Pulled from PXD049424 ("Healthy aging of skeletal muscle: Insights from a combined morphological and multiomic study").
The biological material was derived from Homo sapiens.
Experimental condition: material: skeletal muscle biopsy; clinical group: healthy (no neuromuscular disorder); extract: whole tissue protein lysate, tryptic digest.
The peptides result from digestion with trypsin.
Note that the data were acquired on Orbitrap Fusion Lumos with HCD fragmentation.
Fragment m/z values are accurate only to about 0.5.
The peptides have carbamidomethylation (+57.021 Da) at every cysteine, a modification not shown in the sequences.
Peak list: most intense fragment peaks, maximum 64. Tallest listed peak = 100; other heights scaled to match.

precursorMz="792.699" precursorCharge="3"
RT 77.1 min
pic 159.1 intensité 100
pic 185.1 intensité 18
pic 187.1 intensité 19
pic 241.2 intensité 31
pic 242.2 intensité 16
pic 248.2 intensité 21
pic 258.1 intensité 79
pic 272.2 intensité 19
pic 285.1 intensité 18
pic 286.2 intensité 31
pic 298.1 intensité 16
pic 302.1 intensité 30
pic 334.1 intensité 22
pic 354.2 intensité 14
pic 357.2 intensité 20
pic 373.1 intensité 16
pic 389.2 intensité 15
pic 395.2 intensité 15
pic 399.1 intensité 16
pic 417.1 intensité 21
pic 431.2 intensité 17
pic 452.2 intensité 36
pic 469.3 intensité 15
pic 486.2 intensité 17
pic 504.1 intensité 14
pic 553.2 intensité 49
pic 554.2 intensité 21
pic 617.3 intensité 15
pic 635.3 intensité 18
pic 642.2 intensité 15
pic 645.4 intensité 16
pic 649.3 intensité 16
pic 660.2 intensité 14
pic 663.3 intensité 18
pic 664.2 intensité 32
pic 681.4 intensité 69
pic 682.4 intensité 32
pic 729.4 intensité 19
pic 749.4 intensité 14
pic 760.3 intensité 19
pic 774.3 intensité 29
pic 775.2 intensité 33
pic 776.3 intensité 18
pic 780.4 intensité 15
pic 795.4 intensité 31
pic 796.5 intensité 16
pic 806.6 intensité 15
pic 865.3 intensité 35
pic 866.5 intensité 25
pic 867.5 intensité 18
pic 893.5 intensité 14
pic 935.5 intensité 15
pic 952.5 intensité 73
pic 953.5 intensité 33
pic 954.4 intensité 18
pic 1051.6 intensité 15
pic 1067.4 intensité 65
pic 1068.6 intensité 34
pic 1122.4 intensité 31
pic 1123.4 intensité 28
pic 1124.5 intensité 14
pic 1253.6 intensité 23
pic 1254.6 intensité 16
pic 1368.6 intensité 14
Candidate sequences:
1) WVSTSVESMDWDSAIQTGFTK picked at isotope +1 [0.85]
2) anything else [0.15]
Calculated monoisotopic mass: 2374.0787 Da; Explained intensity: 55%; Cleavages seen: 13 of 20
Interpreted peaks: y(2) (248.2), y(3) (395.2), y(4) (452.2), y(5) (553.2), y(6) (681.4), y(8) (865.3), y(9) (952.5), y(10) (1067.4), y(11) (1253.6), y(12) (1368.6), b(2) (286.2), b(3) (373.1), b(3)(2+) (187.1), b(6) (660.2), b(10) (1122.4), y(6)-18 (663.3), y(9)-17 (935.5), b(6)-18 (642.2), a(2) (258.1), imm W (159.1), y(5) 13C (554.2), y(6) 13C (682.4), y(8) 13C (866.5), y(9) 13C (953.5), y(10) 13C (1068.6), y(11) 13C (1254.6)